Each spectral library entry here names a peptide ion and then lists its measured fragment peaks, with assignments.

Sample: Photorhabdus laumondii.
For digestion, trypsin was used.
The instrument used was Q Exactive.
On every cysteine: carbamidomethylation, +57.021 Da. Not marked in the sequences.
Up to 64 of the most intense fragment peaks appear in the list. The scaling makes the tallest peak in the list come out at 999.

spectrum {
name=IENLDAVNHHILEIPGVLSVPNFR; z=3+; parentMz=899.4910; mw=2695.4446
mass | I(rel) | assignment
:-: | :-: | :-:
1085.611 | 999 | y10
749.887 | 567 | b13^2+
719.384 | 235 | y6
832.468 | 218 | y7
533.284 | 178 | y4
543.310 | 175 | y10^2+
628.823 | 143 | b11^2+
988.559 | 139 | y9
1611.855 | 139 | b14
806.429 | 138 | b14^2+
685.366 | 125 | b12^2+
243.134 | 124 | b2
357.177 | 113 | b3
254.150 | 106 | internal-PGV
1143.562 | 101 | b10
1498.768 | 98 | b13
572.281 | 90 | b10^2+
215.139 | 87 | a2
1256.642 | 77 | b11
1228.172 | 76 | 
1440.825 | 73 | y13
614.826 | 68 | 
792.432 | 63 | 
1198.699 | 62 | y11
735.890 | 60 | 
632.352 | 58 | y5
1327.737 | 54 | y12
1114.105 | 53 | y20^2+
931.537 | 46 | y8
367.234 | 45 | internal-IPGV
1227.679 | 44 | 
741.376 | 42 | b13-NH3^2+
558.284 | 41 | 
1369.723 | 39 | b12
693.344 | 38 | 
1029.512 | 35 | 
1057.089 | 34 | y19^2+ isotope
914.494 | 34 | 
516.257 | 33 | y4-NH3
1142.598 | 33 | 
339.240 | 32 | 
1006.496 | 31 | b9
671.368 | 30 | 
1553.905 | 29 | y14
797.922 | 27 | b14-NH3^2+
883.464 | 27 | b16^2+
226.156 | 26 | 
1115.591 | 24 | 
744.378 | 23 | 
787.386 | 23 | 
585.289 | 22 | b5
1056.599 | 21 | y19^2+
535.328 | 21 | 
901.435 | 21 | 
228.134 | 21 | internal-NL
442.267 | 19 | 
740.883 | 19 | b13-H2O^2+
1170.649 | 19 | y21^2+
599.851 | 19 | y11^2+
1027.570 | 19 | 
1068.586 | 19 | y10-NH3
1583.844 | 19 | a14
356.218 | 18 | internal-ILE
200.139 | 18 | internal-NL-CO
}
Confidence: 99%

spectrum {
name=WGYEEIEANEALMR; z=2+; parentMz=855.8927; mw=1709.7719
mass | I(rel) | assignment
:-: | :-: | :-:
933.446 | 999 | y8
136.076 | 638 | Imm-Y
1046.530 | 596 | y9
804.403 | 563 | y7
159.092 | 520 | Imm-W
244.108 | 478 | b2
1175.572 | 449 | y10
1304.618 | 368 | y11
362.174 | 338 | 
120.081 | 309 | 
1113.559 | 305 | 
1250.617 | 303 | 
966.491 | 290 | 
625.812 | 274 | 
1524.700 | 238 | y13
733.366 | 235 | y6
215.103 | 226 | 
407.171 | 218 | b3
293.113 | 172 | internal-YE
130.065 | 166 | 
175.119 | 161 | y1
490.280 | 148 | y4
598.299 | 148 | 
351.203 | 127 | 
422.156 | 121 | internal-YEE
227.082 | 115 | 
519.190 | 115 | 
665.256 | 114 | b5
648.232 | 107 | 
536.214 | 105 | b4
491.190 | 104 | 
620.232 | 104 | 
1467.681 | 104 | y12
187.108 | 101 | 
567.279 | 99 | 
259.093 | 95 | internal-EE
147.113 | 92 | 
847.403 | 91 | 
221.092 | 91 | internal-GY
129.103 | 89 | 
847.886 | 84 | 
306.160 | 84 | y2
479.178 | 83 | internal-GYEE
745.367 | 82 | 
265.118 | 81 | internal-YE-CO
170.060 | 80 | 
915.438 | 78 | y8-H2O
461.241 | 75 | 
570.304 | 74 | 
419.245 | 71 | y3
879.463 | 71 | 
1016.512 | 69 | 
350.135 | 68 | internal-GYE
695.341 | 68 | 
285.135 | 66 | 
619.329 | 66 | y5
132.081 | 62 | 
193.097 | 61 | internal-GY-CO
749.382 | 59 | 
317.151 | 58 | 
1158.566 | 58 | y10-H2O isotope
508.220 | 57 | a4
390.144 | 57 | 
1157.568 | 57 | y10-H2O
}
Confidence: 99%

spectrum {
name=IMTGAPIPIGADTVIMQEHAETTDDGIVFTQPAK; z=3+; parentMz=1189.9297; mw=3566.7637
mass | I(rel) | assignment
:-: | :-: | :-:
1442.710 | 999 | y27^2+
1622.778 | 577 | 
1547.783 | 530 | y29^2+
315.203 | 499 | y3
361.154 | 374 | internal-MTGA
1337.647 | 274 | y25^2+
474.238 | 267 | b5
343.198 | 256 | 
960.552 | 252 | y9
1622.283 | 251 | 
755.467 | 226 | 
1102.617 | 221 | 
446.245 | 213 | a5
1031.581 | 211 | 
684.376 | 211 | b7
962.147 | 206 | 
757.437 | 195 | 
691.378 | 193 | y6
1613.283 | 190 | 
571.292 | 184 | b6
456.228 | 162 | b5-H2O
245.132 | 153 | b2
1006.540 | 141 | 
440.250 | 140 | 
544.309 | 134 | y5
1729.842 | 133 | y16
1075.579 | 131 | y10
1593.779 | 129 | y15 isotope
1392.693 | 127 | y13
790.448 | 127 | y7
884.511 | 120 | 
1592.781 | 119 | y15
412.256 | 118 | 
1521.751 | 118 | y14
454.230 | 117 | internal-PIGAD
666.365 | 106 | b7-H2O
1924.880 | 105 | 
1925.859 | 103 | 
2117.992 | 99 | y19
1394.689 | 97 | 
1292.643 | 89 | y12 isotope
398.242 | 87 | 
656.383 | 84 | a7
386.215 | 84 | 
1539.773 | 83 | 
654.345 | 83 | 
767.432 | 82 | 
1662.836 | 80 | 
1433.707 | 80 | y27-H2O^2+
428.232 | 80 | 
542.300 | 77 | 
1216.099 | 76 | y22^2+
429.217 | 75 | 
339.203 | 74 | internal-GAPI
2231.062 | 73 | y20
1513.865 | 71 | 
271.148 | 71 | 
1291.652 | 67 | y12
1309.634 | 65 | 
443.266 | 63 | y4
1540.251 | 63 | 
333.163 | 63 | 
1858.885 | 63 | y17
483.295 | 62 | 
}
Confidence: 99%

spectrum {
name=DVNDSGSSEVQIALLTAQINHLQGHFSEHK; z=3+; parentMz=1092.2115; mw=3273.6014
mass | I(rel) | assignment
:-: | :-: | :-:
1372.692 | 999 | 
1022.542 | 966 | y18^2+
1300.693 | 855 | y23^2+
1143.112 | 838 | y20^2+
1192.650 | 766 | y21^2+
1416.208 | 762 | 
230.077 | 655 | internal-ND
1079.084 | 599 | y19^2+
1344.205 | 534 | y24^2+
329.146 | 527 | b3
444.172 | 503 | b4
930.480 | 467 | y16^2+
1134.603 | 466 | y20-NH3^2+
873.938 | 453 | y15^2+
987.021 | 451 | y17^2+
1531.244 | 441 | 
1473.724 | 431 | 
1257.177 | 430 | y22^2+
1746.872 | 414 | y15
841.396 | 406 | y7
1333.643 | 384 | y11
531.205 | 360 | b5
317.109 | 335 | internal-NDS
1364.208 | 325 | y25-NH3^2+
284.172 | 309 | y2
1219.598 | 304 | y10
1335.679 | 278 | y24-NH3^2+
1645.822 | 275 | y14
1860.958 | 262 | y16 isotope
500.247 | 249 | y4
1258.652 | 245 | 
1530.809 | 240 | 
1082.541 | 239 | y9
1446.727 | 232 | y12
969.454 | 229 | y8
1407.721 | 225 | y26-NH3^2+
898.543 | 215 | 
647.318 | 213 | y5
823.914 | 211 | y14^2+ isotope
1859.957 | 208 | y16
1522.755 | 206 | y28-NH3^2+ isotope
1574.791 | 206 | y13
1292.178 | 205 | y23-NH3^2+
1522.235 | 195 | y28-NH3^2+
1080.564 | 190 | 
675.258 | 185 | b7
823.413 | 181 | y14^2+
1248.663 | 181 | y22-NH3^2+
1363.703 | 178 | y25-H2O^2+
2044.089 | 166 | y18
299.099 | 153 | internal-NDS-H2O
1184.139 | 153 | y21-NH3^2+
1014.031 | 148 | y18-NH3^2+
1134.104 | 147 | y20-H2O^2+
514.180 | 144 | b5-NH3
873.319 | 136 | b9-H2O
891.334 | 136 | b9
1070.567 | 136 | y19-NH3^2+
784.371 | 133 | y6
1973.048 | 133 | y17
788.393 | 131 | 
720.355 | 130 | 
1464.737 | 128 | y27-H2O^2+
2046.055 | 121 | 
}
Confidence: 98%